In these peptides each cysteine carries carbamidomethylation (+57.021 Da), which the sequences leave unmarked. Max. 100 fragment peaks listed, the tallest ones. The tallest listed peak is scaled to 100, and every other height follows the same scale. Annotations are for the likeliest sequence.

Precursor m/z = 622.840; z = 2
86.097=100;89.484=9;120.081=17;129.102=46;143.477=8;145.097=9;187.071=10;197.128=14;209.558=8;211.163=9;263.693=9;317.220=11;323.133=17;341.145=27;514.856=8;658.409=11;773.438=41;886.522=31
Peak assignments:
m/z 317.220: y3 +GLK
m/z 658.409: y6 +DIL
m/z 773.438: y7 +D
m/z 886.522: y8 +L
m/z 187.071: b2 +EG
m/z 129.102: y1-H2O
m/z 341.145: b4-H2O
m/z 86.097: immonium L/I
Peptide matches:
* EGATLDDILGLK - 0.90
Mods: none
Molecular formula: C54H93N13O20
Matched intensity: 72%
Neutral mass: 1243.665 Da
Order not shown by the fragments: E1-G2, A3-T4, D7-L9, G10-K12

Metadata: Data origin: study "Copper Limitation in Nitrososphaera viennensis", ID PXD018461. The sample was obtained from Nitrososphaera viennensis EN76. Sample details: strain: EN76; material: cells; treatment: copper limitation (TETA chelator); time: 13 days; extract: TRIzol protein extract. The digesting enzyme was trypsin. Mass spectrometer used: Q Exactive Plus. The peak lists were processed by MaxQuant, which moves fragments of known charge to their 1+ m/z.